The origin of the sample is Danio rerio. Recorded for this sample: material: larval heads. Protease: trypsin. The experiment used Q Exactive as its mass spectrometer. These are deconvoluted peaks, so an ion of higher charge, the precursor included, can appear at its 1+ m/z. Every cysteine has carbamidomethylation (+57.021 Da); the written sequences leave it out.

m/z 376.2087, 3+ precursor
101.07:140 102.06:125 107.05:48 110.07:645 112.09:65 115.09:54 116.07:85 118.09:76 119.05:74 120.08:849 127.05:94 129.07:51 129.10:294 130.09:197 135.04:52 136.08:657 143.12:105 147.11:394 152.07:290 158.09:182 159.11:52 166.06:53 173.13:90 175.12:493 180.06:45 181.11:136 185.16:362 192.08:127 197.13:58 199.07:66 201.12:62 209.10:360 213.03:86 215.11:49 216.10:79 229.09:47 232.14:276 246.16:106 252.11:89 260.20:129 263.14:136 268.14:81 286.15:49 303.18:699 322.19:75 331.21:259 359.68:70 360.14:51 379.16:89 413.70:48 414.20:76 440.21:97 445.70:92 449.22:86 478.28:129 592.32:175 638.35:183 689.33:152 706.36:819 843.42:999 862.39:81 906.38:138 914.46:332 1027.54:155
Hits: {"VLAHNNFVGR": "99%"}
Modified residues: none
Molecular formula: C50H79N17O13
Monoisotopic mass: 1125.6043 Da
Matched intensity: 55%
Backbone bonds with an ion: 9 of 9
Protein match: Insulin-like growth factor 2 mRNA-binding protein 1 (igf2bp1, Q08CK7)
Location: 284-293
Protein's organism: Danio rerio
Precursor neutral mass: 1125.604 Da
Order not shown by the fragments: none
Marked peaks:
ion	m/z
imm. H	110.07
imm. R-NH3	112.09
imm. F	120.08
y_1-NH3	158.09
y_1	175.12
AH-CO internal	181.11
a_2	185.16
AH internal	209.10
y_2-NH3	215.11
NN internal	229.09
y_2	232.14
HN internal	252.11
LAH internal	322.19
y_3	331.21
y_7-NH3^2	413.70
y_8-NH3^2	449.22
y_4	478.28
y_5	592.32
y_6-NH3	689.33
y_6	706.36
y_7	843.42
y_8	914.46
y_9	1027.54